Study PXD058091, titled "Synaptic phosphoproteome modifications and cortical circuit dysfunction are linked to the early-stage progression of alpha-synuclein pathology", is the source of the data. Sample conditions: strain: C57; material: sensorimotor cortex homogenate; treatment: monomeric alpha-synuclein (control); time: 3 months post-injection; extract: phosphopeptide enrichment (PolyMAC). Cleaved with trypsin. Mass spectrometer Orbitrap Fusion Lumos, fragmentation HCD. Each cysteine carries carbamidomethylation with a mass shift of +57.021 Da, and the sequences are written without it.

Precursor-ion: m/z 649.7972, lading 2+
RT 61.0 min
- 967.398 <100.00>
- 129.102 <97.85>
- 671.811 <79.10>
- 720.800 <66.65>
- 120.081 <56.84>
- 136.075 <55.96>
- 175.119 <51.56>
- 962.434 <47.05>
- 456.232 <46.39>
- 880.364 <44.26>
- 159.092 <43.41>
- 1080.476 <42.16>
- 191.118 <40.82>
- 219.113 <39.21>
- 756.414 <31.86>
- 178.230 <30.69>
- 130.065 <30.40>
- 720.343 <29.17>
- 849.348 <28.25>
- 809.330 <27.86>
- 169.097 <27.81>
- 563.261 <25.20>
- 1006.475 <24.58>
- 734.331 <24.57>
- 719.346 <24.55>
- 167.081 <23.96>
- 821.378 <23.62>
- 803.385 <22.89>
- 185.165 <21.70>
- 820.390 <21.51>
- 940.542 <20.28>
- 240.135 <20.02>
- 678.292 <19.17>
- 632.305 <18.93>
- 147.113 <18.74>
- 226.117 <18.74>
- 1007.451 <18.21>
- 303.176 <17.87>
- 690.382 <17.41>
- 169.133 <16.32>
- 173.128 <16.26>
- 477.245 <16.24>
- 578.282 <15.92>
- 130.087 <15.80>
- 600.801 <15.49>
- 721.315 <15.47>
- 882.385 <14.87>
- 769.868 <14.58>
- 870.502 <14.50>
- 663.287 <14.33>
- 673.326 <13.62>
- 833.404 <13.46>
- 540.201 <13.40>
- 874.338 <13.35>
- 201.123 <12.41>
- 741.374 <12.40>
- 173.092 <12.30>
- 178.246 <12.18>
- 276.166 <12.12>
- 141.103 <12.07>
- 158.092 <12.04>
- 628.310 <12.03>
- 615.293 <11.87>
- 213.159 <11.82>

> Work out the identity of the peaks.
175.119 -> y1, 303.176 -> y2, 563.261 -> y4, 678.292 -> y5, 809.330 -> y6, 880.364 -> y7, 967.398 -> y8, 1080.476 -> y9, 219.113 -> b2, 158.092 -> y1-NH3, 191.118 -> a2, 120.081 -> immonium F

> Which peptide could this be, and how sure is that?
FALSAMDMEQR 0.99

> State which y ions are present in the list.
y1, y2, y4, y5, y6, y7, y8 and y9.

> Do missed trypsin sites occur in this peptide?
No missed cleavages.